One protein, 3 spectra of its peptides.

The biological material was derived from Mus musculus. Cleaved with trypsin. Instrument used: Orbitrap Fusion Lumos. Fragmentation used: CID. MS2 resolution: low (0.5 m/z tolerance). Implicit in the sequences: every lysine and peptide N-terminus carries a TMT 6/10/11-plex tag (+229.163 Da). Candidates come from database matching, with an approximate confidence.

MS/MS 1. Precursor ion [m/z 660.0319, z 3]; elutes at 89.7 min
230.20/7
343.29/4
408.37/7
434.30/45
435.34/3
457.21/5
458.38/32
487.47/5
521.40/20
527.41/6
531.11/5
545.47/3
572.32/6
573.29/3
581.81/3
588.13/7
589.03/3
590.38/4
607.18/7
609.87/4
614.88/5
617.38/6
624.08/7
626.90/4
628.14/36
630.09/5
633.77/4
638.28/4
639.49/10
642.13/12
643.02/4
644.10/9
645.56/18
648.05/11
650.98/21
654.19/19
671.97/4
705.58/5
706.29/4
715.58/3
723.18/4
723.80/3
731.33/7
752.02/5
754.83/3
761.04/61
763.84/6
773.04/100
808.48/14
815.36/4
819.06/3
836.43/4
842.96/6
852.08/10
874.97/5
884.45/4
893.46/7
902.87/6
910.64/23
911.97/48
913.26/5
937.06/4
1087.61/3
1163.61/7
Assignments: 434.30 = y(4), 836.43 = y(8), 1163.61 = y(11), 761.04 = y(12)++, 343.29 = b(1), 458.38 = b(2), 521.40 = b(5)++, 628.14 = b(7)++, 671.97 = b(8)++, 715.58 = b(9)++, 773.04 = b(10)++, 808.48 = b(11)++, 852.08 = b(12)++, 654.19 = prec-H2O+++, 435.34 = y(4) iso1
Peptide candidates:
  LDKPETLSSDASTR, probability 99%

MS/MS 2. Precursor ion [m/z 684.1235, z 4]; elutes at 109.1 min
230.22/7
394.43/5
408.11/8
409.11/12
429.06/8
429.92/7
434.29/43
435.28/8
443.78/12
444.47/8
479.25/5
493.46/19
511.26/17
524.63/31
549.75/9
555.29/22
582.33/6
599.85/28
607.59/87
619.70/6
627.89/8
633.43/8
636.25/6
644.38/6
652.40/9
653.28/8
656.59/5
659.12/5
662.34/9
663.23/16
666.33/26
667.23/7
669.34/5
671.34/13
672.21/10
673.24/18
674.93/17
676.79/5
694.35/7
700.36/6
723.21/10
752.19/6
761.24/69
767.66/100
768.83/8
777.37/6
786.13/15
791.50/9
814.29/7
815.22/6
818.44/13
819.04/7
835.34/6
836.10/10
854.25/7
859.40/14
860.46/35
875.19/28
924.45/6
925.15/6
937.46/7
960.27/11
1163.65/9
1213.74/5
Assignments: 434.29 = y(4), 636.25 = y(6), 723.21 = y(7), 836.10 = y(8), 937.46 = y(9), 1163.65 = y(11), 582.33 = y(11)++, 761.24 = y(12)++, 818.44 = y(13)++, 875.19 = y(14)++, 924.45 = y(15)++, 960.27 = y(16)++, 408.11 = b(5)++, 443.78 = b(6)++, 493.46 = b(7)++, 549.75 = b(8)++, 1213.74 = b(9), 607.59 = b(9)++, 786.13 = b(10)++, 599.85 = b(12)+++, 671.34 = b(14)+++, 767.66 = b(17)+++, 669.34 = b(4)-H2O, 524.63 = b(10)+++ or y(10)-H2O++, 435.28 = y(4) iso1
Peptide candidates:
  REATQAVLDKPETLSSDASTR, probability 99%

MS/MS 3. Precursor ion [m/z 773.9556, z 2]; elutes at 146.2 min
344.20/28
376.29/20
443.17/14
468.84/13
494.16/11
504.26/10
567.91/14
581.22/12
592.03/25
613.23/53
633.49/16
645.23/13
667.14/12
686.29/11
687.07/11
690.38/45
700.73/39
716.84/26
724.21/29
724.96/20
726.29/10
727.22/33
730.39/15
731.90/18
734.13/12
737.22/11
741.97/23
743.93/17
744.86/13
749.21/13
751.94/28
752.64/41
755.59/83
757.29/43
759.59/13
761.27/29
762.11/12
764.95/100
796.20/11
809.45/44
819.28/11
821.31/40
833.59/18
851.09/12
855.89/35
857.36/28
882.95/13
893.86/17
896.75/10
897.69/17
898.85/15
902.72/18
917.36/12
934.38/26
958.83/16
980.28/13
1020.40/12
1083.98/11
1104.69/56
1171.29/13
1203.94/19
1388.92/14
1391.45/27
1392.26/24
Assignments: 376.29 = y(1), 504.26 = y(3), 633.49 = y(4), 690.38 = y(5), 821.31 = y(6), 934.38 = y(7), 1104.69 = y(9), 344.20 = b(1), 443.17 = b(2), 613.23 = b(4), 726.29 = b(5), 857.36 = b(6), 764.95 = prec-H2O++
Peptide candidates:
  NVGLLMGEAGK, probability 99%

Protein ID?
Very long-chain specific acyl-CoA dehydrogenase, mitochondrial (Acadvl, P50544).

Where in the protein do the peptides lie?
REATQAVLDKPETLSSDASTR (43-63), LDKPETLSSDASTR (50-63), NVGLLMGEAGK (498-508).

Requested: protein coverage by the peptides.
Coverage 5% (32/656 residues).